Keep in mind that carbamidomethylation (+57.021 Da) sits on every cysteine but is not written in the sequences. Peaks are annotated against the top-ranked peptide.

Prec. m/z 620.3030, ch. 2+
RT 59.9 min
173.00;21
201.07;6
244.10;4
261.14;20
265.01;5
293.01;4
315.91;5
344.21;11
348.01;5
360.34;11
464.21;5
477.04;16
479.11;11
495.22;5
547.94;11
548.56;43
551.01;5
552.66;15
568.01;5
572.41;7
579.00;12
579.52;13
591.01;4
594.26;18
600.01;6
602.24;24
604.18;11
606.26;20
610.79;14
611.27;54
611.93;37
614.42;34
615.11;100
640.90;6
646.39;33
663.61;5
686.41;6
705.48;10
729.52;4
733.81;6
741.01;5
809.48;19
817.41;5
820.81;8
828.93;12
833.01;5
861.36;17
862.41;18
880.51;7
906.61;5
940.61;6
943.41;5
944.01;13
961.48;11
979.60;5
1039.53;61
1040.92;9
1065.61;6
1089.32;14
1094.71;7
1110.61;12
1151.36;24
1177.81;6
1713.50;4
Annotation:
y2	261.14
y3	360.34
y6	646.39
y7	809.48
y9	1039.53
b2	201.07
b5	594.26
b8	880.51
b9	979.60
y2-NH3	244.10
y8-H2O	906.61
y10-H2O++	568.01
b8-H2O	862.41
b9-H2O	961.48
a10	1065.61
precursor-H2O++	611.27
Matches:
1) SIDDYTNAVNK 99%
Mods: none; Molecular formula: C52H82N14O21; Mass error: +10.9 ppm; Bond coverage: 5 of 10; From protein: Probable periplasmic serine endoprotease DegP-like (degP, A0A975GFS4); Species: Desulfonema limicola; Precursor neutral mass: 1238.591 Da; Residues the ladder does not order: S1-I2, T6-A8, N10-K11

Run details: Derived from Desulfonema limicola str. Jadebusen. The sample: strain: Jadebusen; material: cells; extract: whole-cell urea/thiourea lysate, tryptic in-solution digest (shotgun). Proteolysis: trypsin. Tandem mass spectra were obtained on Bruker Daltonics amaZon series. Expect fragment mass errors of up to 0.5 m/z.